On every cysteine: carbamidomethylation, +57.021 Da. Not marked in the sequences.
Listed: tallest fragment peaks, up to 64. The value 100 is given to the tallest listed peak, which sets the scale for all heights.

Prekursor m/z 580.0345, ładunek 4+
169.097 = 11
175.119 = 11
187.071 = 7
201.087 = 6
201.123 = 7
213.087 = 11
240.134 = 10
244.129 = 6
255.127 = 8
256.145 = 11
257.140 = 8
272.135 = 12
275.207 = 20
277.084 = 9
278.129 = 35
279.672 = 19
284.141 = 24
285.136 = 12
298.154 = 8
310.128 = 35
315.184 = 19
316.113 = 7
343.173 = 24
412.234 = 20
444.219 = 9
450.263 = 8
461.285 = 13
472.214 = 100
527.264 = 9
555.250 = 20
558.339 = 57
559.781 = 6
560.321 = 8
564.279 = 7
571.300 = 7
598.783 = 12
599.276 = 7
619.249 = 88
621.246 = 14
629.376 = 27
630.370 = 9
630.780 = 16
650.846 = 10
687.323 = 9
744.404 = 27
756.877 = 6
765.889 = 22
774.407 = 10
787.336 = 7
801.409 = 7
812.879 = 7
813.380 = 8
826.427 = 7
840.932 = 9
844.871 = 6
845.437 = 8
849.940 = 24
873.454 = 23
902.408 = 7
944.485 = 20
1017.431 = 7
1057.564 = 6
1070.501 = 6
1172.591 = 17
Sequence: RDAEM[+15.9949]PATEKDLAEDAPWKK
Confidence in the match: 99%
Close rivals: n/a
Modified residues: oxidation on M5; Mass error: +1.4 ppm; Explained intensity: 73%; Source protein: Filamin-A (FLNA, P21333); Location: 24-43; Order not fixed by the main ion series: R1-D2, T8-E9
Identified fragments: 169.097 is int PA | 187.071 is int DA | 201.087 is int AE | 244.129 is int KD | 256.145 is int PW-28 | 272.135 is b2 | 275.207 is y2 | 277.084 is int EM[+15.9949] | 279.672 is y4^2+ | 284.141 is int PW | 310.128 is b5^2+ | 316.113 is int DAE | 343.173 is b3 | 412.234 is int PWK | 444.219 is a4 | 461.285 is y3 | 472.214 is b4 | 555.250 is b5-64 | 558.339 is y4 | 619.249 is b5 | 629.376 is y5 | 630.780 is b11^2+ | 650.846 is y11^2+ | 687.323 is b12^2+ | 744.404 is y6 | 765.889 is y13^2+ | 787.336 is b7 | 801.409 is y14^2+ | 840.932 is y15-18^2+ | 844.871 is b15^2+ | 849.940 is y15^2+ | 873.454 is y7 | 944.485 is y8 | 1017.431 is b9 | 1057.564 is y9 | 1172.591 is y10

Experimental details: Taxon: Homo sapiens. The sample: material: saphenous vein tissue; clinical group: normal saphenous vein; extract: 0.5 M NaCl extract. Which fragmentation method? HCD.